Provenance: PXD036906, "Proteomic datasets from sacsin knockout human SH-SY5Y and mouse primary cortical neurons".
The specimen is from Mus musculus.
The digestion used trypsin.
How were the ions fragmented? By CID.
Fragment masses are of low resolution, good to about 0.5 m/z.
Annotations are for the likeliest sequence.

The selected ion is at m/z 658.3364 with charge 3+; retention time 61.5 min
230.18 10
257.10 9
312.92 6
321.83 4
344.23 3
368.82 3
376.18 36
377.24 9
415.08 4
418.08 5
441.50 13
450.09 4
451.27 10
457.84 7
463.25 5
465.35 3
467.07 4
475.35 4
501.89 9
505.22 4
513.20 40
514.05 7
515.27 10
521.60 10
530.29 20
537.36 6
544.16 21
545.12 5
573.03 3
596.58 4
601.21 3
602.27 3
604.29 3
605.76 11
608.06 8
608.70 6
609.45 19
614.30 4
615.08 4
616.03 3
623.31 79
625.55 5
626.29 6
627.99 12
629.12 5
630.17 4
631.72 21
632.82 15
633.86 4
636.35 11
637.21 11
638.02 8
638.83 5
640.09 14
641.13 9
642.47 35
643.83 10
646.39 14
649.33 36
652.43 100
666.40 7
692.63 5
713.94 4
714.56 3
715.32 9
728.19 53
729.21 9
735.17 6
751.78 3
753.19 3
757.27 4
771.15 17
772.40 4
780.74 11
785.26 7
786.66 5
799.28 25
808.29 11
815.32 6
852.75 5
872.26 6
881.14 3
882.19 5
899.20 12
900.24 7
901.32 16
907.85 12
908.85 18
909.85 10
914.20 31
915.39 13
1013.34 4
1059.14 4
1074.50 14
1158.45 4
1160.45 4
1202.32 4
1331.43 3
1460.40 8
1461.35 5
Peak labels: 376.18 (y1) | 513.20 (y2) | 257.10 (y2^2) | 642.47 (y3) | 899.20 (y5) | 530.29 (y6^2) | 623.31 (y7^2) | 715.32 (y9^2) | 815.32 (y11^2) | 344.23 (b1) | 415.08 (b2) | 544.16 (b3) | 728.19 (b5) | 914.20 (b6) | 457.84 (b6^2) | 1074.50 (b7) | 1202.32 (b8) | 1331.43 (b9) | 666.40 (b9^2) | 1460.40 (b10) | 799.28 (b11^2) | 753.19 (y4-H2O) | 640.09 (b4-NH3) | 652.43 (precursor-H2O^3) | 377.24 (y1 iso1) | 514.05 (y2 iso1) | 545.12 (b3 iso1) | 729.21 (b5 iso1) | 900.24 (y5 iso1) | 915.39 (b6 iso1) | 1461.35 (b10 iso1)
Matches: {"(tmt)-NAELAWC(cam)QEEHK(tmt)": "secure, 99%"}
PTMs: a TMT 6/10/11-plex tag on the N-terminus, carbamidomethylation on C7 and a TMT 6/10/11-plex tag on K12 | Bond coverage: 10 of 11 | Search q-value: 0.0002 | Protein match: 2-oxoglutarate dehydrogenase complex component E1 (Ogdh, Q60597) | Position in protein: 950-961 | Taxon: Mus musculus | Residues the ladder does not order: L4-A5